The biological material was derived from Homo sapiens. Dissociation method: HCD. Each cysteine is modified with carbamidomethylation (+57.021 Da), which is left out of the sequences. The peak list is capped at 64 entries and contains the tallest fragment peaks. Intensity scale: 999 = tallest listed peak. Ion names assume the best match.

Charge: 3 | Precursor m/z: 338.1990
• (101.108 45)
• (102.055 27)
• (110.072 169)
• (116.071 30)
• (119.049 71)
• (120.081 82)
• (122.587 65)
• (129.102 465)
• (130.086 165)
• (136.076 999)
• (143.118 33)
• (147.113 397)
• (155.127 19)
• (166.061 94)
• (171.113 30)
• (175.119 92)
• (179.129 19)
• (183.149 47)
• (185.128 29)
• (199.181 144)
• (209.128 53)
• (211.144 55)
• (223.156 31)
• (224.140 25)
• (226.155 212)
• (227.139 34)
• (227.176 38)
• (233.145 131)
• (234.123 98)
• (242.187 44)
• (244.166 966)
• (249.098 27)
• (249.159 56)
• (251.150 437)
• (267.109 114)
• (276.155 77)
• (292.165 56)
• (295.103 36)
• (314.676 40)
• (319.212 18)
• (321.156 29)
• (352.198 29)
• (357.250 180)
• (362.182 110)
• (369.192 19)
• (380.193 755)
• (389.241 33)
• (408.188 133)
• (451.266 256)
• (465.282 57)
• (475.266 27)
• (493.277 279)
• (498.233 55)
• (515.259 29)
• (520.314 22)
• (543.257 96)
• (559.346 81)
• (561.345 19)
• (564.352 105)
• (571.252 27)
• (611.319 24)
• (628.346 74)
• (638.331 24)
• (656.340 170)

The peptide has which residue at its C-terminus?
It is lysine (K).

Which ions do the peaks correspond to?
m/z 147.113: y1
m/z 244.166: y2
m/z 122.587: y2^2
m/z 357.250: y3
m/z 179.129: y3^2
m/z 171.113: b1
m/z 656.340: b5
m/z 129.102: y1-H2O
m/z 130.086: y1-NH3
m/z 226.155: y2-H2O
m/z 227.139: y2-NH3
m/z 638.331: b5-H2O
m/z 143.118: a1
m/z 628.346: a5
m/z 101.108: imm K
m/z 102.055: imm E

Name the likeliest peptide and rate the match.
* [Acetyl]-KWLEGLPK: 90%

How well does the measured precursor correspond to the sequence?
Theoretical m/z = 338.1990, thus error = -0.1 ppm.

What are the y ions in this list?
y1, y2 and y3.